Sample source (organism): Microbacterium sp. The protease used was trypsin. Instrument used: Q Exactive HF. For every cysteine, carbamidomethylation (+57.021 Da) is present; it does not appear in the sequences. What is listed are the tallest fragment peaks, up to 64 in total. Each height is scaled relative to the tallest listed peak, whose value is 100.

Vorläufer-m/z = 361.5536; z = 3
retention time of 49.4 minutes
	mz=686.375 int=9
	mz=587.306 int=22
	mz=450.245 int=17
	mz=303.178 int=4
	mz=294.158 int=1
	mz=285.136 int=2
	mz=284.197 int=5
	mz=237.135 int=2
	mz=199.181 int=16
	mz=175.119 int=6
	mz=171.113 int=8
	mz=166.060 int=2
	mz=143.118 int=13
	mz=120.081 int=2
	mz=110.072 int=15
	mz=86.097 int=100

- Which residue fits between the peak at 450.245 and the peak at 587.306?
  The gap equals 137.061 and corresponds to histidine (H), which has a residue mass of 137.059.

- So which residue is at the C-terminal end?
  Arginine [R].

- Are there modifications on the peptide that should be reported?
  No, none to report.

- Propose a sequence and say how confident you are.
  LLGLVHFQR
Certainty: 98%

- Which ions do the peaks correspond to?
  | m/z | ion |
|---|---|
| 86.10 | imm(L/I) |
| 110.07 | imm(H) |
| 120.08 | imm(F) |
| 143.12 | internal LG-CO |
| 171.11 | internal LG |
| 175.12 | y1+ |
| 199.18 | a2+ |
| 237.14 | internal VH |
| 284.20 | b3+ |
| 285.14 | internal HF |
| 294.16 | y4++ |
| 303.18 | y2+ |
| 450.25 | y3+ |
| 587.31 | y4+ |
| 686.38 | y5+ |